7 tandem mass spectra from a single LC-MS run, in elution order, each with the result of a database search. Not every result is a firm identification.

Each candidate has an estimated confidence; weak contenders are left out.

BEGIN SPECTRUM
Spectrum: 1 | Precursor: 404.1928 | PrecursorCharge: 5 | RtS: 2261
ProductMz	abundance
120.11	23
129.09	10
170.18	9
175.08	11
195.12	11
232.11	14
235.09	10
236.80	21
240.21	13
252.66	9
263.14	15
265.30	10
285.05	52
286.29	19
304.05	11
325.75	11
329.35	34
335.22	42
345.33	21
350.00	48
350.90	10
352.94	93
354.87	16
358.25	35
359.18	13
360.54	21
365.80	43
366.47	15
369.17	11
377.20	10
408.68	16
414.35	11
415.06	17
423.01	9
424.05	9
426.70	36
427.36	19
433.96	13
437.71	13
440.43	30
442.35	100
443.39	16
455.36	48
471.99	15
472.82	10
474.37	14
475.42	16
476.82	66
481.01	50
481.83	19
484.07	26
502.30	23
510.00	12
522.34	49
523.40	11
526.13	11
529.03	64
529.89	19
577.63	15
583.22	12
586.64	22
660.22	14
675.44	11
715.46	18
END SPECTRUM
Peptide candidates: {"LGRN(+0.98)EKFDFGHWGHC(+57.02)R": 0.45, "LGRNEKFDFGHWGHC(+57.02)R selected as M+1": 0.35}
Deamidation and a 13C precursor both add about 1 Da.
Ions assigned, assuming the first: {"imm(F)": 120.11, "y1": 175.08, "y2": 335.22, "y8^3": 352.94, "y5^2": 358.25, "y6^2": 426.70, "y10^3": 440.43, "b4": 442.35, "b4 isotope": 443.39, "y8^2": 529.03, "y9^2": 586.64, "y5": 715.46}

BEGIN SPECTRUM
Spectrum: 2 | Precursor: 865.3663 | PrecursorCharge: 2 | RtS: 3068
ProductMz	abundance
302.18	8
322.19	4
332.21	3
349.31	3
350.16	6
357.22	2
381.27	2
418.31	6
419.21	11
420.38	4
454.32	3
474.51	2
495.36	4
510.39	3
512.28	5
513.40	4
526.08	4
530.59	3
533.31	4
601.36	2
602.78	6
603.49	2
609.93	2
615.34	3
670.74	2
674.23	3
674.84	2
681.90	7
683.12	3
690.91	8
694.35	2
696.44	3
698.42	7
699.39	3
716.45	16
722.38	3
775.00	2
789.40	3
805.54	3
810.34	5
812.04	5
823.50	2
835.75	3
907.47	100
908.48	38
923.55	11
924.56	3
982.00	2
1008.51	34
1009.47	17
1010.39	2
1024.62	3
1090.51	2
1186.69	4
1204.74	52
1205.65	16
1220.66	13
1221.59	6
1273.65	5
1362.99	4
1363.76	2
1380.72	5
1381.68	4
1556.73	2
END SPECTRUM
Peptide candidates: {"YWC(+57.02)P(+15.99)VTPNYDQDR": 0.65, "YW(+15.99)C(+57.02)PVTPNYDQDR": 0.10}
Same sequence; the site is what is uncertain.
Ions assigned, assuming the first: {"a2": 322.19, "b2-18": 332.21, "b2": 350.16, "y3": 418.31, "y7^2": 454.32, "b3": 510.39, "y4": 533.31, "y11-18^2": 681.90, "y11^2": 690.91, "a5": 694.35, "y5": 696.44, "b5": 722.38, "b6-18": 805.54, "y6": 810.34, "b6": 823.50, "y7": 907.47, "y7 isotope": 908.48, "y8": 1008.51, "y8 isotope": 1009.47, "y9-17": 1090.51, "y10": 1220.66, "y10 isotope": 1221.59, "y11": 1380.72, "y11 isotope": 1381.68}

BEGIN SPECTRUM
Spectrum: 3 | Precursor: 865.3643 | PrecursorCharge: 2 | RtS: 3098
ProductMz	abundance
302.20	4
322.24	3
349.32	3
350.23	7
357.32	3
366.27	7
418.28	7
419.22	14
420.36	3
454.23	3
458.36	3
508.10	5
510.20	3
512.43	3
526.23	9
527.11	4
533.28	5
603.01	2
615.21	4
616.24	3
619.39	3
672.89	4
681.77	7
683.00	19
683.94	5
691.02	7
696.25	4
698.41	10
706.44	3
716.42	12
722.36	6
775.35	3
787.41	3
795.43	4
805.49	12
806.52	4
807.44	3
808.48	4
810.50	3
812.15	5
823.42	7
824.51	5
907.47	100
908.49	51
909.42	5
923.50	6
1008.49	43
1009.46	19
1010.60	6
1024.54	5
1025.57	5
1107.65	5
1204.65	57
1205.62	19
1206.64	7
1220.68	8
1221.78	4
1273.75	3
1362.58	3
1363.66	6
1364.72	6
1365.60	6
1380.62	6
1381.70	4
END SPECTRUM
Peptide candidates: {"YW(+15.99)C(+57.02)PVTPNYDQDR": 0.70}
Ions assigned: {"b2": 366.27, "y3": 418.28, "y7^2": 454.23, "b3": 526.23, "b3 isotope": 527.11, "y4": 533.28, "y11^2": 683.00, "y5": 696.25, "b5": 722.36, "a6": 795.43, "b6-18": 805.49, "b6-18 isotope": 806.52, "y6": 810.50, "b6": 823.42, "y7": 907.47, "y7 isotope": 908.49, "y8": 1008.49, "y8 isotope": 1009.46, "y9": 1107.65, "y10": 1204.65, "y10 isotope": 1205.62, "y11": 1364.72, "y11 isotope": 1365.60}

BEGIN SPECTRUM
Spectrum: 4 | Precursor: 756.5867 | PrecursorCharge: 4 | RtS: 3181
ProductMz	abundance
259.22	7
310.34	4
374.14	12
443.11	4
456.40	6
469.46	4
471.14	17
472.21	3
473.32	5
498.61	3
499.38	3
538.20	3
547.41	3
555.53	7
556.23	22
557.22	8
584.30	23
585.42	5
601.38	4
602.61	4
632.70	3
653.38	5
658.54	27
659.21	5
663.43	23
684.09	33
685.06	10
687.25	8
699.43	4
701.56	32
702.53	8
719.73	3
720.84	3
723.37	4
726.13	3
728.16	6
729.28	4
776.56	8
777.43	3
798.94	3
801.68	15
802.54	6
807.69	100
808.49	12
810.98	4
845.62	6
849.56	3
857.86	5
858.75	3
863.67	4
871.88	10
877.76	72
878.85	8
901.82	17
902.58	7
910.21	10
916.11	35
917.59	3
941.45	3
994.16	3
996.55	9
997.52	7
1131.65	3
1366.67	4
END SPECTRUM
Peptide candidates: {"EM(+15.99)DPIC(+57.02)GTN(+0.98)GKSYANPC(+57.02)IFC(+57.02)SEKLGR selected as M+2": 0.75, "EM(+15.99)DPIC(+57.02)GTNGKSYAN(+0.98)PC(+57.02)IFC(+57.02)SEKLGR selected as M+2": 0.15}
Ions assigned, assuming the first: {"b3-18": 374.14, "b4-18": 471.14, "b4-18 isotope": 472.21, "y4": 473.32, "b5-18 or y5-18": 584.30, "y17^3": 663.43, "y11^2": 684.09, "y18^3": 701.56, "y13^2": 776.56, "y21^3": 807.69, "y14^2": 857.86, "y23^3": 877.76, "y15^2": 901.82, "y24^3": 916.11, "y17^2": 994.16, "y8": 996.55, "y8 isotope": 997.52, "y11": 1366.67}

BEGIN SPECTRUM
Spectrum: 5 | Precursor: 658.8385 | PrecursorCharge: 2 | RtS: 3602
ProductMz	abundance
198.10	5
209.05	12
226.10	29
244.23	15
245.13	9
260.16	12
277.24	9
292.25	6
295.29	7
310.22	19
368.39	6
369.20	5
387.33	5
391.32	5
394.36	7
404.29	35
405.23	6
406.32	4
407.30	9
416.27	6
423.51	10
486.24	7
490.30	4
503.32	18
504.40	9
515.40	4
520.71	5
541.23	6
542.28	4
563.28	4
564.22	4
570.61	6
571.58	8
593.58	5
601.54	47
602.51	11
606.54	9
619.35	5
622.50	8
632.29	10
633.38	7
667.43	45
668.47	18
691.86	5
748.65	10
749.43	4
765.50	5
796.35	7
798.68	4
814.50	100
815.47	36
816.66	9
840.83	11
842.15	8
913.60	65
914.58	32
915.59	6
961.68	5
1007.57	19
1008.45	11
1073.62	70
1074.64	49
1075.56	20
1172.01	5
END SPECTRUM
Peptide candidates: {"DKC(+57.02)VFPFIYK": 0.99}
Modified residues: carbamidomethylation on C3; Precursor mass error: -0.8 ppm
Ions assigned: {"b2-18": 226.10, "b2": 244.23, "y2-18": 292.25, "y2": 310.22, "b3-17": 387.33, "b3": 404.29, "y3": 423.51, "b4-17": 486.24, "b4": 503.32, "y9^2": 601.54, "b5-18": 632.29, "y5": 667.43, "y5 isotope": 668.47, "y6": 814.50, "y6 isotope": 815.47, "y7": 913.60, "y7 isotope": 914.58, "b8": 1007.57, "b8 isotope": 1008.45, "y8": 1073.62, "y8 isotope": 1074.64}

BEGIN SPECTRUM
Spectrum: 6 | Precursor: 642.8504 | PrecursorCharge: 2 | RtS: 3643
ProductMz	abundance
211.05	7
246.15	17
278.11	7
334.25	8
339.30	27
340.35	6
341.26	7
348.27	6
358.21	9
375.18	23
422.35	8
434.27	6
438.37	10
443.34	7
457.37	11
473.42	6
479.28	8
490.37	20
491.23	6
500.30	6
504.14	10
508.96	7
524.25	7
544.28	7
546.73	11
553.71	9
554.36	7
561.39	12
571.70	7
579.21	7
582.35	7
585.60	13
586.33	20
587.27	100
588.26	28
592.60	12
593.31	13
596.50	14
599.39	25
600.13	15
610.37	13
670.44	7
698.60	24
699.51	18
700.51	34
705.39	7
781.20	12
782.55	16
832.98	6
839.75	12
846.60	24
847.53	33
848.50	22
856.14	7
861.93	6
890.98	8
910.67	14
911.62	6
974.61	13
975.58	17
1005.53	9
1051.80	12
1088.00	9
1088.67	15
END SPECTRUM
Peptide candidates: {"VPLQFLPN(+0.98)EAR": 0.99}
Modified residues: deamidation on N8; Precursor mass error: -0.9 ppm; Protein: NADH dehydrogenase [ubiquinone] 1 subunit C2 (NDUFC2, A0A4X1UCN9); Protein's organism: Sus scrofa
Ions assigned: {"y2": 246.15, "y3-17": 358.21, "y3": 375.18, "b4": 438.37, "y4-17": 473.42, "y4": 490.37, "y4 isotope": 491.23, "b5": 585.60, "y5": 587.27, "y5 isotope": 588.26, "y10^2": 593.31, "a6": 670.44, "b6": 698.60, "y6": 700.51, "y7": 847.53, "y7 isotope": 848.50, "b8": 910.67, "b8 isotope": 911.62, "y8": 975.58, "y9": 1088.67}

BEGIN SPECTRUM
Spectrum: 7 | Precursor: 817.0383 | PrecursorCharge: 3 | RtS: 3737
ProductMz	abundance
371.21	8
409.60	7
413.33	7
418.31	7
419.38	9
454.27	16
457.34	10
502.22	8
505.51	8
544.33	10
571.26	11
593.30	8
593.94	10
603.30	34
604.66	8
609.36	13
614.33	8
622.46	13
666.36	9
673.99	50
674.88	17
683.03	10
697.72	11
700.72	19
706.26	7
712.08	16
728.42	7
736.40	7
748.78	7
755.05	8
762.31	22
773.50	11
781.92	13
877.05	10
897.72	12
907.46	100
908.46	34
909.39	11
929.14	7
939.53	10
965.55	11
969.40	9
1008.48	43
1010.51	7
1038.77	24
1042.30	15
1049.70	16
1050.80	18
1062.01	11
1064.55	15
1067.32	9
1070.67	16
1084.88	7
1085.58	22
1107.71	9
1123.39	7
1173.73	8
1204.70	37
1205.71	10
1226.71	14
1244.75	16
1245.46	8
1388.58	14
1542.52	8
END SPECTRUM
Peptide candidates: {"EGSVFSKYWC(+57.02)PVTPNYDQDR selected as M+1": 0.90}
Modified residues: carbamidomethylation on C10
Ions assigned: {"y3": 418.31, "y7^2": 454.27, "b5-18": 502.22, "y10-18^2": 593.94, "y11-18^2": 673.99, "y11^2": 683.03, "b12-18^2": 712.08, "y18^3": 755.05, "b15^2": 877.05, "y7": 907.46, "y7 isotope": 908.46, "y8": 1008.48, "y16^2": 1038.77, "y9": 1107.71, "y10": 1204.70, "y10 isotope": 1205.71, "b10": 1244.75}

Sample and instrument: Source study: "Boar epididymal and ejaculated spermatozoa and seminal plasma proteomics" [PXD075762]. The biological source of the sample is Sus scrofa domesticus. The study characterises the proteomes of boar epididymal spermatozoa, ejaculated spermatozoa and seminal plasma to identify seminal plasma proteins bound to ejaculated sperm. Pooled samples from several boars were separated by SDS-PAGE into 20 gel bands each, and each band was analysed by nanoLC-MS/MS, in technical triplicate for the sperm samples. Conditions of this sample: strain: Pietrain; material: ejaculated spermatozoa; health: mature fertile; fraction: gel band 18; extract: SDS extraction, SDS-PAGE in-gel tryptic digest. The protease here was trypsin. Which instrument and fragmentation? LTQ Orbitrap Velos and CID. MS2 resolution: low (0.5 m/z tolerance).